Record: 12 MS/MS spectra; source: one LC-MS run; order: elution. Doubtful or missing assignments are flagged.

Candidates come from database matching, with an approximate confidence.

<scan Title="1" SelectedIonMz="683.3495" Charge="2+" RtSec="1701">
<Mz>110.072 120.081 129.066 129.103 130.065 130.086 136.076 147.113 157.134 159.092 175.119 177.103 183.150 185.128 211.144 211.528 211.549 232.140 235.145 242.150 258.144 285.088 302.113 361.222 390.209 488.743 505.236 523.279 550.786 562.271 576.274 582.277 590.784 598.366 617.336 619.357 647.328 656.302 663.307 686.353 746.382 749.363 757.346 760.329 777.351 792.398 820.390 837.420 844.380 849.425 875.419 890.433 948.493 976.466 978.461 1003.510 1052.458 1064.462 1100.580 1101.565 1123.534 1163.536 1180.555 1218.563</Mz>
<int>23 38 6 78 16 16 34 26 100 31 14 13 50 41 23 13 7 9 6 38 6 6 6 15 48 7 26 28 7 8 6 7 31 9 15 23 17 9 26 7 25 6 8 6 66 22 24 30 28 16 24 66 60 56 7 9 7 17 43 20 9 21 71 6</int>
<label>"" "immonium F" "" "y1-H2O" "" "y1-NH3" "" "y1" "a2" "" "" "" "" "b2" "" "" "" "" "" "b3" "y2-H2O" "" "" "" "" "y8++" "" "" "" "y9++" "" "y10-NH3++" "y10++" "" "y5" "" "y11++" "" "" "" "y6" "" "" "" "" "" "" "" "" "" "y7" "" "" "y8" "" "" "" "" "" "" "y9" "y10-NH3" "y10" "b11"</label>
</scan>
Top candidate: ALGFTEERANEK picked at isotope +1 (prob. 0.90)
PTMs: none | Elemental formula: C58H93N17O21 | Precursor neutral mass: 1364.684 Da (M+1 peak)

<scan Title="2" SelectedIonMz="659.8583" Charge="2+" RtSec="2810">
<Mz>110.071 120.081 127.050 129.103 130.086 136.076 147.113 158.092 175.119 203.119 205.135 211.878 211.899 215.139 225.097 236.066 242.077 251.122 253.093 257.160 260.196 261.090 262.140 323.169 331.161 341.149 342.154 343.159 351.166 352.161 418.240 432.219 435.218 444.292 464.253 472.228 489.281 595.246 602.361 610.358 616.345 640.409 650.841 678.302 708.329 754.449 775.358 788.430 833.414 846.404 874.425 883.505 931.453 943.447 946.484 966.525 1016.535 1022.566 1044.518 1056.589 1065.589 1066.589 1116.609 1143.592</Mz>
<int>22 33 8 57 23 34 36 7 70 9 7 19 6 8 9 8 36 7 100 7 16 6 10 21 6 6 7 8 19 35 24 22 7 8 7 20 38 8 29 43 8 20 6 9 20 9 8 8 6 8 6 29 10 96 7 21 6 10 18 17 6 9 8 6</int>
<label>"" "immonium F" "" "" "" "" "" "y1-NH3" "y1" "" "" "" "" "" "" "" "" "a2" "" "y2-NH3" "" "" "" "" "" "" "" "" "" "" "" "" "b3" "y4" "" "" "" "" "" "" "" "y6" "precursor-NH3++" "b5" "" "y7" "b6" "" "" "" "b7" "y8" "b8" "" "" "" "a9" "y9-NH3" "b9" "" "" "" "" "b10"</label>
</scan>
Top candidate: FMRENPVGLVR picked at isotope +1 (prob. 0.99)
PTMs: none | Elemental formula: C58H96N18O15S | Precursor neutral mass: 1317.702 Da (M+1 peak)

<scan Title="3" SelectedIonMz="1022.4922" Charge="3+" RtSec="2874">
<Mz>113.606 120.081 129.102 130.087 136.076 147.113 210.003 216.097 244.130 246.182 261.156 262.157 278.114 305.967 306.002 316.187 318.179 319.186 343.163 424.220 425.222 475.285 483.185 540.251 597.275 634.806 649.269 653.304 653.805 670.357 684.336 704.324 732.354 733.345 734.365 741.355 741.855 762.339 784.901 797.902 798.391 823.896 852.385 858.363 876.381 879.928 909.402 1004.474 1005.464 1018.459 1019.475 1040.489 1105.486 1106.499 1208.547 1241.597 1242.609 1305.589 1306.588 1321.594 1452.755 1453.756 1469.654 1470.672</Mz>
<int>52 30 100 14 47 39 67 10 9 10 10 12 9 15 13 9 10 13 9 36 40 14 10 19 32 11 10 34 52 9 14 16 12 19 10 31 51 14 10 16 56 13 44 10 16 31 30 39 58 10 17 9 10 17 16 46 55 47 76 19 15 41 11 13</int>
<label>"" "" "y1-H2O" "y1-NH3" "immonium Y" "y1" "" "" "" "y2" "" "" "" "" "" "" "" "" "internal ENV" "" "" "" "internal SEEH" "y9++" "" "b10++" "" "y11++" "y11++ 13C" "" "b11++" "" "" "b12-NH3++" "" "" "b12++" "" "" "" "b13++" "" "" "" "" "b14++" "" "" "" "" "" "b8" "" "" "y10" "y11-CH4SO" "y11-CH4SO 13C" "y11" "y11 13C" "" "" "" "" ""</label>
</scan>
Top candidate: KWSEEHKDVQ(+0.98)VDIYPENM(+15.99)TEENVVK picked at isotope +2 (prob. 0.65); or KWSEEHKDVQVDIYPENM(+15.99)TEENVVK picked at isotope +3 (prob. 0.25)
The extra dalton could be deamidation or an isotope peak.
Precursor neutral mass: 3064.455 Da (M+2 peak)

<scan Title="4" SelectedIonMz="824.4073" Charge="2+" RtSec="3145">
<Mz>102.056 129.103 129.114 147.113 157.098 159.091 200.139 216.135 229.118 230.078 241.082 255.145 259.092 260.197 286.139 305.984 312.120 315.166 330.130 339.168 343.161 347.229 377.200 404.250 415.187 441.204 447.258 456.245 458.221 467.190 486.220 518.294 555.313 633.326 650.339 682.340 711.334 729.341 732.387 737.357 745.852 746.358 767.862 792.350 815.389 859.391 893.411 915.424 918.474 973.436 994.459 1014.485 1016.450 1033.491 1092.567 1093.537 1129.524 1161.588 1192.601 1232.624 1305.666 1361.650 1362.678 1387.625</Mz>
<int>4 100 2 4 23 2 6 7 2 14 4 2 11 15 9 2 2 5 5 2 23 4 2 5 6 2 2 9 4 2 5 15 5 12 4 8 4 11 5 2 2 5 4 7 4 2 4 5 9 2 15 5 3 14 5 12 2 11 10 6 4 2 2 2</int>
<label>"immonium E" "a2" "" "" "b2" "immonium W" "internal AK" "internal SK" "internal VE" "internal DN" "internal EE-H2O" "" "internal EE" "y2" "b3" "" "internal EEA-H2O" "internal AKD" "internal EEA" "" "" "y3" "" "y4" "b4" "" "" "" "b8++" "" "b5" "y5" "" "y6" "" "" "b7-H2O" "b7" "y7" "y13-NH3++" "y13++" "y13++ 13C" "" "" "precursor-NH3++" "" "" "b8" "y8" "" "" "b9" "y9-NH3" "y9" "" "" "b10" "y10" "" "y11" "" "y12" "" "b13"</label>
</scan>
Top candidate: GVEEAKDWVDNGSKL picked at isotope +1 (prob. 0.99)
PTMs: none | Elemental formula: C71H111N19O26 | Precursor neutral mass: 1646.800 Da (M+1 peak)

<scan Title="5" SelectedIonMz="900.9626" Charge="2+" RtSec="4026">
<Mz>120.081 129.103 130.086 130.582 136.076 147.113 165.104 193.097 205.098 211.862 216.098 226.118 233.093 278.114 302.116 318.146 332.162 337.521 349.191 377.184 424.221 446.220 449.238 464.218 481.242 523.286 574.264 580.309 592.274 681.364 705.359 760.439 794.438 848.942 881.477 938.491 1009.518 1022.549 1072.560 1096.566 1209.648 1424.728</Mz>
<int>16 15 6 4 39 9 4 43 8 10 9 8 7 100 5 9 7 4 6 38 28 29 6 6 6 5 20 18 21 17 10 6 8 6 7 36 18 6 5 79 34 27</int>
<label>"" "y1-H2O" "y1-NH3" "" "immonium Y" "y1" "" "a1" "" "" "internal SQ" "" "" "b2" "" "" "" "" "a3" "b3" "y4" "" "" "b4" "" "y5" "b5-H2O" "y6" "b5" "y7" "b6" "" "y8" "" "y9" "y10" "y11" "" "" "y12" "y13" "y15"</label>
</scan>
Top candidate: (+57.02)-YGVSQISAGSLTGVGGYK (prob. 0.75)
Precursor neutral mass: 1799.911 Da

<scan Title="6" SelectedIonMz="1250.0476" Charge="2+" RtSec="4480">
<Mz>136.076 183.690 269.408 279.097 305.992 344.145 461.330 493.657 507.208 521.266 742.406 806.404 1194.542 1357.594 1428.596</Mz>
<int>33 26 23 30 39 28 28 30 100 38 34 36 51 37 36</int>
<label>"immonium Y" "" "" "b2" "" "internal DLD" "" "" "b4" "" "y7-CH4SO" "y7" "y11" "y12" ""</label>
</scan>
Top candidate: YDLDLSNSYAYGDTN(+0.98)GDINM(+15.99)LK (prob. 0.80)
Precursor neutral mass: 2498.081 Da

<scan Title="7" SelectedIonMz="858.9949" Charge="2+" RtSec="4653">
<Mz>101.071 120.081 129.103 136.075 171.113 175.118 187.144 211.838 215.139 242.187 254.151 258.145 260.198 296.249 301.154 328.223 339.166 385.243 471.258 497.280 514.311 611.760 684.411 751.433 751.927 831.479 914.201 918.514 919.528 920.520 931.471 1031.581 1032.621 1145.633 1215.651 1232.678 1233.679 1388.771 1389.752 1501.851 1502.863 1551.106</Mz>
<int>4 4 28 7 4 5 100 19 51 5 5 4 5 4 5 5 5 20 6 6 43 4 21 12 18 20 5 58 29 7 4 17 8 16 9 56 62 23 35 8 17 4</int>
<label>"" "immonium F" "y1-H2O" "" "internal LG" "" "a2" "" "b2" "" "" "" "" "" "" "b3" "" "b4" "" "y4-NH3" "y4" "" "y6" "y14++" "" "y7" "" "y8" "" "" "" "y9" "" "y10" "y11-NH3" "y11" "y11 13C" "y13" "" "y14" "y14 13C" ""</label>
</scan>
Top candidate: TILGVSNISFGLPNRK picked at isotope +1 (prob. 0.99)
PTMs: none | Elemental formula: C77H130N22O22 | Precursor neutral mass: 1715.975 Da (M+1 peak)

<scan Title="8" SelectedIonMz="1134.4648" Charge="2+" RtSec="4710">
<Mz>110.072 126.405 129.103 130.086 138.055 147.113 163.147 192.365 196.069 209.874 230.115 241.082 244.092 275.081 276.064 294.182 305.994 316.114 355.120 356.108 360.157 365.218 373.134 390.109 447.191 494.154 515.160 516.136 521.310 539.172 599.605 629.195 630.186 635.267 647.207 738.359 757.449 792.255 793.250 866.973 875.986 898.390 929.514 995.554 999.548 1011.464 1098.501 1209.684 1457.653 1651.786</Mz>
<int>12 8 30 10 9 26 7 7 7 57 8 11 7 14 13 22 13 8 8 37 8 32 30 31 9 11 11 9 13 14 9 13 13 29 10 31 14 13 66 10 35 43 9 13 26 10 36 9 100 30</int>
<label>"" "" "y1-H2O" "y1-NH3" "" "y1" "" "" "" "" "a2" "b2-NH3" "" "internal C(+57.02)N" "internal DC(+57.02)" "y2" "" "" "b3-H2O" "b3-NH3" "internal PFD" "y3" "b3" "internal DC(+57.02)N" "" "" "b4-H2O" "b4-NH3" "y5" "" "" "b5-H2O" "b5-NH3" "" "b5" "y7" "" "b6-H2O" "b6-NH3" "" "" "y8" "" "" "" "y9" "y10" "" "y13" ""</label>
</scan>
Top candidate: QEDC(+57.02)NYPFDSLC(+57.02)GC(+57.02)GVAFK picked at isotope +1 (prob. 0.99)
PTMs: carbamidomethylation on C4, carbamidomethylation on C12 and carbamidomethylation on C14 | Elemental formula: C96H139N25O33S3 | Precursor neutral mass: 2266.915 Da (M+1 peak)

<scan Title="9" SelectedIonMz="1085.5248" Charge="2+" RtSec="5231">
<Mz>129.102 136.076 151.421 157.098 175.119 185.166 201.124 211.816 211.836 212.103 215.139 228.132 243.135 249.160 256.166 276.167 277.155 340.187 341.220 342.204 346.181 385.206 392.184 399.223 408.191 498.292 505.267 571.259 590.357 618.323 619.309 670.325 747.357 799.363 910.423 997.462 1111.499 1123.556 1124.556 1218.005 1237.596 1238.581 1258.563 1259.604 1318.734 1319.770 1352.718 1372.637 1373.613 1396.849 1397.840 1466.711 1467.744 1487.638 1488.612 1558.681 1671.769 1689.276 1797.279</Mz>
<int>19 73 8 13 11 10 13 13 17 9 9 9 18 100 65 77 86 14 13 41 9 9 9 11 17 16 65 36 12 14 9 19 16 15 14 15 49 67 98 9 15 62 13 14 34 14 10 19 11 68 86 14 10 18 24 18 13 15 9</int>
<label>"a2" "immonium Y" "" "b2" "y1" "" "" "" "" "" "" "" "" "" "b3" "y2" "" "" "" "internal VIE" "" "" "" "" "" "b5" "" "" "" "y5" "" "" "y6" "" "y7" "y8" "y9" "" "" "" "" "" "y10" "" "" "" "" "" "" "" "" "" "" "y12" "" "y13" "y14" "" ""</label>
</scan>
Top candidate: GVVIELADNFNSYEINDTR picked at isotope +1 (prob. 0.99)
PTMs: none | Elemental formula: C94H145N25O34 | Precursor neutral mass: 2169.035 Da (M+1 peak)

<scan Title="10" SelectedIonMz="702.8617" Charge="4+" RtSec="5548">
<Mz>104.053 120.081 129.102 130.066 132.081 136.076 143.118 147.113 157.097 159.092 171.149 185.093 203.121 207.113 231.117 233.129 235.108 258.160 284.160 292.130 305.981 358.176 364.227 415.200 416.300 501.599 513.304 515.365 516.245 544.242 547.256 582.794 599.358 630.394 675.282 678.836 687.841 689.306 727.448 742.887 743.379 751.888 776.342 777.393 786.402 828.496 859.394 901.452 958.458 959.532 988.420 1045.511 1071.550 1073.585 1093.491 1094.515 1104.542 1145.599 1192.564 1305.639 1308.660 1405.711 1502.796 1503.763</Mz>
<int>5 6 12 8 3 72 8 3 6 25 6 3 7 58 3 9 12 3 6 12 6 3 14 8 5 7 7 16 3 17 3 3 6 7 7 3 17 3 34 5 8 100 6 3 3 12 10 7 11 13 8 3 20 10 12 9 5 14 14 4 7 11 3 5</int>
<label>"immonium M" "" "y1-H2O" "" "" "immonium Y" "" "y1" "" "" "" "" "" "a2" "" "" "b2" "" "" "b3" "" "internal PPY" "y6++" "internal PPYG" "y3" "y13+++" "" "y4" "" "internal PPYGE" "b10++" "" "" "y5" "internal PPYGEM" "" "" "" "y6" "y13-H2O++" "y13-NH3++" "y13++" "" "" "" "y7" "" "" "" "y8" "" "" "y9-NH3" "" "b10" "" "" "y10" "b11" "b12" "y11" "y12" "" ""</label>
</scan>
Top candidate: AYGIDC(+57.02)IGKDVIPPYGEMTPDVLRK picked at isotope +1 (prob. 0.99)
PTMs: carbamidomethylation on C6 | Elemental formula: C125H199N31O38S2 | Precursor neutral mass: 2807.418 Da (M+1 peak)

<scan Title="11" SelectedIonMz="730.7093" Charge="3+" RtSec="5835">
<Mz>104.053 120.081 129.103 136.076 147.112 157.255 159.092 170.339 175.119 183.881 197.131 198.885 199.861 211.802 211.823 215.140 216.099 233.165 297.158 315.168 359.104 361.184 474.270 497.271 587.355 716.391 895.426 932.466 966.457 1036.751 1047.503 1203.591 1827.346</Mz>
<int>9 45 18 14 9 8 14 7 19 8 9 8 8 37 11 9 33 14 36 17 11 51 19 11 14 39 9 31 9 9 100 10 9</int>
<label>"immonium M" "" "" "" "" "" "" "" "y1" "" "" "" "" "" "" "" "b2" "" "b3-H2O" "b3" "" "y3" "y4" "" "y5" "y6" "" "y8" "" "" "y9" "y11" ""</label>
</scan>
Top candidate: NTVIMSLLNGVDSEEIIGER picked at isotope +1 (prob. 0.95)
PTMs: none | Elemental formula: C92H157N25O34S | Precursor neutral mass: 2189.106 Da (M+1 peak)

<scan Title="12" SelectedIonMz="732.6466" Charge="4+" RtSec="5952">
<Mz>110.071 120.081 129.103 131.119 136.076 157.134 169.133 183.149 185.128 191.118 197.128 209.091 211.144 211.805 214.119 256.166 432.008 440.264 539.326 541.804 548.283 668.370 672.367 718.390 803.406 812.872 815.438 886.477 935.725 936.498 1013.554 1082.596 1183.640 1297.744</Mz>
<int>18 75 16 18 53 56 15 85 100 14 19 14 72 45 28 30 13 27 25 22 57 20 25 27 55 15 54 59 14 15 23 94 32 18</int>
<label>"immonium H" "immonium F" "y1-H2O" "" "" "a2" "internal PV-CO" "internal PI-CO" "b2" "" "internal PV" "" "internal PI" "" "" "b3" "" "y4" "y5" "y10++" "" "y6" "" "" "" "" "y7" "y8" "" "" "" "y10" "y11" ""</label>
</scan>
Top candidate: LAAFGQN(+0.98)DKTLQMPIITPVAFEVGHVK picked at isotope +2 (prob. 0.45); or LAAFGQNDKTLQMPIITPVAFEVGHVK picked at isotope +3 (prob. 0.20); or LAAFGQNDKTLQ(+0.98)MPIITPVAFEVGHVK picked at isotope +2 (prob. 0.15); or LAAFGQ(+0.98)NDKTLQMPIITPVAFEVGHVK picked at isotope +2 (prob. 0.10)
The extra dalton could be deamidation or an isotope peak.
Precursor neutral mass: 2926.557 Da (M+2 peak)

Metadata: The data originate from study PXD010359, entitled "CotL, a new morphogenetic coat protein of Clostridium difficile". The specimen is from Clostridioides difficile 630. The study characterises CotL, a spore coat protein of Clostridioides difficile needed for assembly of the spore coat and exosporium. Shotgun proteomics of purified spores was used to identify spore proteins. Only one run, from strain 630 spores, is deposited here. The sample: strain: 630; material: spores; extract: total spore proteins, urea 8 M. The peptides result from digestion with trypsin. Measured on Q Exactive HF (HCD).